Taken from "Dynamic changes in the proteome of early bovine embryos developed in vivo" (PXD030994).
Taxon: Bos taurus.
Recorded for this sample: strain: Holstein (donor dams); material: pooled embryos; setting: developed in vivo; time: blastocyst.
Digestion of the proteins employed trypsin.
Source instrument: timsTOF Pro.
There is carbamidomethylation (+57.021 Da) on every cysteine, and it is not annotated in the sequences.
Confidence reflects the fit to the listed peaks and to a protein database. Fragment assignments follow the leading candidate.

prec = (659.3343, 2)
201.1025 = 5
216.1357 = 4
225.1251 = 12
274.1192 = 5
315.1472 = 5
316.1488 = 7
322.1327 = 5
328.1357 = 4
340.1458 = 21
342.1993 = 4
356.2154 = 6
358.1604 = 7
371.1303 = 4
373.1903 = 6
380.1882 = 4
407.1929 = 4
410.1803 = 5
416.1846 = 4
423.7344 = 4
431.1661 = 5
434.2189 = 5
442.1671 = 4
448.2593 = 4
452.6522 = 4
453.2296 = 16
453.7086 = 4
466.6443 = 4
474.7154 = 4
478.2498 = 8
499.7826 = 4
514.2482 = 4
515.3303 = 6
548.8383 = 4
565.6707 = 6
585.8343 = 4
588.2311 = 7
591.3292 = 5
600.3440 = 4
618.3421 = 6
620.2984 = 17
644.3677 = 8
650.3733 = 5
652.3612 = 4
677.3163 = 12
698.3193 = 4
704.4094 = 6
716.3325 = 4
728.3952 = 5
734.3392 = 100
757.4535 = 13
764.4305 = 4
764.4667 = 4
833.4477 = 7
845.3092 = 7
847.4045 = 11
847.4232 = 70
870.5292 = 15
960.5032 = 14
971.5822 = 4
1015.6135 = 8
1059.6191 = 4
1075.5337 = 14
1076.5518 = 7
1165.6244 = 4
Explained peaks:
434.22  y4
620.30  y5
677.32  y6
734.34  y7
847.42  y8
960.50  y9
1075.53  y10
358.16  b3
316.15  y3-NH3
716.33  y7-H2O
225.13  b2-H2O
340.15  b3-H2O
453.23  b4-H2O
342.20  int(LDL)
Candidates, best first:
* ELDLLGGWTDAK (0.99)
Molecular formula: C59H92N14O20; Calculated mass: 1316.6612 Da; Precursor mass error: -5.4 ppm; Backbone bonds with an ion: 7 of 11; Source protein: SH3 domain-binding protein 4 (SH3BP4, E1BB46); Position in protein: 138-149; Organism: Bos taurus; Order not fixed by the main ion series: E1-L2, T9-K12